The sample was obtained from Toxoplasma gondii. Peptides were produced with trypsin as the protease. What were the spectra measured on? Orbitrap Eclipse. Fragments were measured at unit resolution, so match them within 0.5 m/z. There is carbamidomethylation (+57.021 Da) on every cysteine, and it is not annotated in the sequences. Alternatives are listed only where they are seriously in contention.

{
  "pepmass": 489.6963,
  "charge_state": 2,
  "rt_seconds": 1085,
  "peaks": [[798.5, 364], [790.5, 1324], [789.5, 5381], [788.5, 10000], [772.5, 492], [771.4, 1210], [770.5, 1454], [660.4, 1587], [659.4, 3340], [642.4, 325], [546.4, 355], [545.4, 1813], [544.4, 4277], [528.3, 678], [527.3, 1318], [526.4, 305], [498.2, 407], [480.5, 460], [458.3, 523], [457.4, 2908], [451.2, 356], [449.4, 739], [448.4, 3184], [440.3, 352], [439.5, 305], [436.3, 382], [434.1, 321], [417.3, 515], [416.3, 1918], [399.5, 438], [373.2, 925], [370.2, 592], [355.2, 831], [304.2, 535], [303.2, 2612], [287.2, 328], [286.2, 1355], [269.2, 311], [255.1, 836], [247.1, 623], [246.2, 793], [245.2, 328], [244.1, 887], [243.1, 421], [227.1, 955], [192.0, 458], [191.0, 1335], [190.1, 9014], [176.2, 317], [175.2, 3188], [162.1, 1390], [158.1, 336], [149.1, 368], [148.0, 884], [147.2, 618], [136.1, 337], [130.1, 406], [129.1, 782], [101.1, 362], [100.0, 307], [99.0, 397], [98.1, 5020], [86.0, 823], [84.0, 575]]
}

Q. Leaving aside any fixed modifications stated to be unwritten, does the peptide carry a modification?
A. Yep: acetylation on the N-terminus and oxidation on M1.

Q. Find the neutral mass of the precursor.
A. 977.378 Da. Working: subtract the proton mass 1.00728 from the m/z, then multiply by 2.

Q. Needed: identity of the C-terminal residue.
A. R (arginine).

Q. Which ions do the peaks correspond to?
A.
  175.2 y1 +R
  448.4 y4 +GES
  789.5 y7 +EDP
  190.1 b1 +[+42.0106]-M[+15.9949]
  434.1 b3 +ED
  158.1 y1-NH3
  244.1 y2-H2O
  373.2 y3-H2O
  527.3 y5-H2O
  642.4 y6-H2O
  416.3 b3-H2O
  162.1 a1
  417.3 b3-H2O 13C
  449.4 y4 13C
  790.5 y7 13C

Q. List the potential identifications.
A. [+42.0106]-M[+15.9949]EDPGESR - near certain

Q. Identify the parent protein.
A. Spc97 / Spc98 family protein (TGME49_310130, A0A125YY96), residues 1 to 8.

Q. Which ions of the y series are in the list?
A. y1, y4 and y7.

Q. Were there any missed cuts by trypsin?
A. There are none.